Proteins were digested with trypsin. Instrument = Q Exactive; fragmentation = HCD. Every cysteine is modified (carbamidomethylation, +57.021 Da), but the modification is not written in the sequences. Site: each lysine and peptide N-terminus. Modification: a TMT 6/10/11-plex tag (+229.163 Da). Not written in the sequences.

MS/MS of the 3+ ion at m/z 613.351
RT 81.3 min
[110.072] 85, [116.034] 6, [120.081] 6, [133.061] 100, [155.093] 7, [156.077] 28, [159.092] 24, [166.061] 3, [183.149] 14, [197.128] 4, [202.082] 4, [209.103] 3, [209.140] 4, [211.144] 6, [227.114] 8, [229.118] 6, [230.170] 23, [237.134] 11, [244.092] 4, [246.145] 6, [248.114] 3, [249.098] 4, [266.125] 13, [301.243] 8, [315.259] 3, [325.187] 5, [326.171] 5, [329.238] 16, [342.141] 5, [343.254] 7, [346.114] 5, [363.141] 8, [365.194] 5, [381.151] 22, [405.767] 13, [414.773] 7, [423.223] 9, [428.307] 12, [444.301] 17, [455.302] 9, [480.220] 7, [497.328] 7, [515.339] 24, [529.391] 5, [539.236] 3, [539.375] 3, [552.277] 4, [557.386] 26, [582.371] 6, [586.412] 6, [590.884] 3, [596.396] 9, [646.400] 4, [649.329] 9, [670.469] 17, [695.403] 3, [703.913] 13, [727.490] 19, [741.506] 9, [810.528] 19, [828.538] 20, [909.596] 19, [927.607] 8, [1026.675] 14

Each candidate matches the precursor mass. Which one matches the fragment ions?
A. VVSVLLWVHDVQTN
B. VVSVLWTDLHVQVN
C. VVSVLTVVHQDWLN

C, which is VVSVLTVVHQDWLN. The b and y ion matches total 6 for A, 5 for B and 12 for C.

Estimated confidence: 99%
Peak annotations:
y1: 133.06
y2: 246.15
b1: 329.24
b2: 428.31
b3: 515.34
b5: 727.49
b6: 828.54
b7: 927.61
b8: 1026.68
b9++: 582.37
b10++: 646.40
b11++: 703.91
y1-NH3: 116.03
y2-NH3: 229.12
b3-H2O: 497.33
b4-H2O: 596.40
b6-H2O: 810.53
b7-H2O: 909.60
b11-NH3++: 695.40
a1: 301.24
internal VH-CO: 209.14
internal VH: 237.13
internal QD: 244.09
internal HQ: 266.13
internal VHQ: 365.19
internal HQD: 381.15
internal VHQD: 480.22
immonium H: 110.07
immonium W: 159.09
tag ion: 230.17